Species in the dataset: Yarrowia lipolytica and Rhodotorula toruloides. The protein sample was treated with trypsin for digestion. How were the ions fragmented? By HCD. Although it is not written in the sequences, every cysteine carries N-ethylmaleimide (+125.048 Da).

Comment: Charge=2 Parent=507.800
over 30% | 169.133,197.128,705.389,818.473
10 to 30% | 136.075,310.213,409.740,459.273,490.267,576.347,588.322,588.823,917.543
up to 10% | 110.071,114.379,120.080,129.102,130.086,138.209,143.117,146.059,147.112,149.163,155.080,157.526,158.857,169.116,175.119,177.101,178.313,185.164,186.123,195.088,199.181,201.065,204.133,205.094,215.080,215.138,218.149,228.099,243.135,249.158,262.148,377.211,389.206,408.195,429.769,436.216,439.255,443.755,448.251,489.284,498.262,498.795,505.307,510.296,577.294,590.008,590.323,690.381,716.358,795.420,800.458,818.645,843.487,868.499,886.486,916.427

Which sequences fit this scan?
PVLEATTRK 0.99

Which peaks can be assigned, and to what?
ion	m/z
y1 +K	147.11
y4 +TTR	505.31
y5 +A	576.35
y6 +E	705.39
y7 +L	818.47
y7^2	409.74
y8 +V	917.54
y8^2	459.27
b2 +PV	197.13
b3 +L	310.21
b4 +E	439.26
b5 +A	510.30
b8 +TTR	868.50
y1-H2O	129.10
y1-NH3	130.09
y7-H2O	800.46
a2	169.13
precursor-H2O^2	498.80
internal LE-CO	215.14
internal LE	243.14